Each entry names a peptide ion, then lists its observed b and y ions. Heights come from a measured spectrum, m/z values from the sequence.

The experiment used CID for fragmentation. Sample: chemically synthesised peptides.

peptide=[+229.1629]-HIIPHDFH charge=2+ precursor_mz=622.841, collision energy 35
(303.145,1800) <y2>; (326.646,100) <y5^2+>; (345.729,400) <b4^2+>; (367.229,700) <b1>; (383.188,200) <y6^2+>; (414.258,400) <b5^2+>; (418.172,800) <y3>; (471.772,2400) <b6^2+>
(480.313,1800) <b2>; (545.306,5297) <b7^2+>; (555.231,1000) <y4>; (593.397,9999) <b3>; (652.284,5600) <y5>; (690.450,200) <b4>; (765.368,800) <y6>; (827.509,1100) <b5>
(878.452,300) <y7>; (942.536,3899) <b6>; (1089.604,2099) <b7>

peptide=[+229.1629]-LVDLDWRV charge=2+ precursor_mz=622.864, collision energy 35
(343.254,700) <b1>; (344.692,200) <y5^2+>; (442.323,200) <b2>; (460.267,9901) <y3>; (557.350,2199) <b3>; (564.324,600) <b7^2+>; (575.294,100) <y4>; (670.434,200) <b4>
(688.378,1100) <y5>; (785.461,9999) <b5>; (803.405,100) <y6>; (902.473,300) <y7>; (971.540,100) <b6>

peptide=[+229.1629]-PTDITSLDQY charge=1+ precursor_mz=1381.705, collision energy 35
(428.271,100) <b2>; (543.298,3000) <b3>; (656.382,1100) <b4>; (757.429,1400) <b5>; (844.461,1300) <b6>; (957.545,1400) <b7>; (1072.572,9999) <b8>; (1200.631,3899) <b9>

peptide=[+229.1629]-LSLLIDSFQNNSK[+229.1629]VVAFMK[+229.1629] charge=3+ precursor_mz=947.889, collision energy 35
(343.254,2571) <b1>; (376.276,6855) <y1>; (430.286,1999) <b2>; (507.316,2285) <y2>; (543.370,3713) <b3>; (640.912,2285) <y7^2+>; (654.385,5429) <y3>; (656.454,3999) <b4>
(684.428,2285) <y8^2+>; (725.422,5141) <y4>; (741.449,3713) <y9^2+>; (769.539,3713) <b5>; (798.471,2285) <y10^2+>; (824.490,3427) <y5>; (862.500,5141) <y11^2+>; (884.565,9999) <b6>
(923.559,4855) <y6>; (936.034,3142) <y12^2+>; (960.054,1142) <b13^2+>; (971.597,2285) <b7>; (979.550,9428) <y13^2+>; (1009.588,3999) <b14^2+>; (1037.064,5141) <y14^2+>; (1059.122,3142) <b15^2+>
(1093.606,4570) <y15^2+>; (1094.641,6855) <b16^2+>; (1118.666,1142) <b8>; (1150.148,4570) <y16^2+>; (1168.175,2856) <b17^2+>; (1206.690,1999) <y17^2+>; (1233.695,4570) <b18^2+>; (1246.724,857) <b9>
(1250.206,4284) <y18^2+>; (1280.817,571) <y7>; (1360.767,571) <b10>; (1367.849,2571) <y8>; (1474.810,286) <b11>; (1561.842,286) <b12>

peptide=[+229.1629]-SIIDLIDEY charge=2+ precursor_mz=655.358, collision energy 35
(311.124,319) <y2>; (317.202,106) <b1>; (426.151,2127) <y3>; (430.286,638) <b2>; (539.235,958) <y4>; (543.370,1596) <b3>; (658.397,106) <b4>; (767.346,638) <y6>
(771.481,3192) <b5>; (880.430,213) <y7>; (884.565,9999) <b6>; (999.592,1915) <b7>; (1128.635,2872) <b8>

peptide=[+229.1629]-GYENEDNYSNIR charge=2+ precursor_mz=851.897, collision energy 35
(287.192,400) <b1>; (288.203,200) <y2>; (402.246,200) <y3>; (450.255,900) <b2>; (489.278,400) <y4>; (579.298,2099) <b3>; (652.341,500) <y5>; (693.341,1000) <b4>
(766.384,9999) <y6>; (822.383,1700) <b5>; (881.411,1500) <y7>; (937.410,9301) <b6>; (1010.454,500) <y8>; (1051.453,1600) <b7>; (1124.497,1899) <y9>; (1214.516,1000) <b8>
(1253.539,700) <y10>; (1301.548,500) <b9>; (1415.591,1100) <b10>; (1416.603,1000) <y11>; (1528.675,1100) <b11>

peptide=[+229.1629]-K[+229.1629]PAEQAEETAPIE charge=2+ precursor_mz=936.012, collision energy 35
(358.197,2307) <y3>; (429.234,641) <y4>; (530.282,256) <y5>; (542.332,769) <b6^2+>; (587.428,2179) <b1>; (606.853,1538) <b7^2+>; (659.325,384) <y6>; (671.374,3076) <b8^2+>
(684.481,384) <b2>; (721.898,7690) <b9^2+>; (755.518,769) <b3>; (757.417,9999) <b10^2+>; (788.367,769) <y7>; (805.943,3718) <b11^2+>; (859.404,641) <y8>; (862.485,8588) <b12^2+>
(884.561,1922) <b4>; (987.463,256) <y9>; (1012.619,897) <b5>; (1083.656,513) <b6>; (1116.505,256) <y10>; (1212.699,769) <b7>; (1284.595,1025) <y12>; (1341.741,1153) <b8>
(1442.789,1025) <b9>; (1513.826,5512) <b10>

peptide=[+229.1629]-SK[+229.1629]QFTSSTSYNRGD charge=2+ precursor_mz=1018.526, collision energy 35
(461.210,303) <y4>; (617.770,1515) <y11^2+>; (624.274,1515) <y5>; (663.377,1817) <b8^2+>; (674.460,1817) <b2>; (681.800,606) <y12^2+>; (711.306,1817) <y6>; (788.425,2424) <b10^2+>
(802.519,2121) <b3>; (812.353,909) <y7>; (845.446,2121) <b11^2+>; (860.429,3029) <y13^2+>; (899.385,1515) <y8>; (923.497,4848) <b12^2+>; (949.587,1515) <b4>; (952.007,9999) <b13^2+>
(986.417,7880) <y9>; (1050.635,1212) <b5>; (1087.465,2727) <y10>; (1137.667,909) <b6>; (1224.699,909) <b7>; (1234.533,1515) <y11>; (1325.747,303) <b8>; (1362.592,909) <y12>
(1412.779,303) <b9>; (1575.842,606) <b10>; (1689.885,303) <b11>; (1719.850,606) <y13>

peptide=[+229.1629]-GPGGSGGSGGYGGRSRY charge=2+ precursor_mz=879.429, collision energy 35
(287.192,220) <b1>; (425.214,220) <y3>; (441.266,220) <b3>; (498.287,220) <b4>; (585.319,220) <b5>; (642.341,220) <b6>; (667.326,549) <b14^2+>; (699.362,220) <b7>
(710.842,439) <b15^2+>; (736.337,549) <y16^2+>; (786.394,330) <b8>; (788.893,9999) <b16^2+>; (843.416,330) <b9>; (858.422,1428) <y7>; (900.437,220) <b10>; (1063.501,439) <b11>
(1120.522,220) <b12>; (1173.540,110) <y12>; (1177.544,220) <b13>; (1317.593,110) <y14>; (1333.645,330) <b14>; (1420.677,220) <b15>

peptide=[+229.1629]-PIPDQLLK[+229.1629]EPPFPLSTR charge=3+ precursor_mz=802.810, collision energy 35
(363.199,100) <y3>; (440.307,2900) <b2>; (457.758,400) <y8^2+>; (573.336,1000) <y5>; (652.387,5000) <b4>; (682.439,2700) <b8^2+>; (700.909,1000) <y10^2+>; (720.404,300) <y6>
(746.961,9999) <b9^2+>; (757.451,1000) <y11^2+>; (780.445,1200) <b5>; (795.487,100) <b10^2+>; (813.993,400) <y12^2+>; (817.457,500) <y7>; (844.013,200) <b11^2+>; (878.022,4099) <y13^2+>
(893.529,500) <b6>; (914.509,9901) <y8>; (917.548,2300) <b12^2+>; (935.535,200) <y14^2+>; (984.062,8100) <y15^2+>; (1006.613,400) <b7>; (1022.616,800) <b14^2+>; (1040.604,200) <y16^2+>
(1043.552,1200) <y9>; (1066.132,400) <b15^2+>; (1116.656,1300) <b16^2+>; (1363.871,100) <b8>; (1400.810,300) <y10>; (1492.914,400) <b9>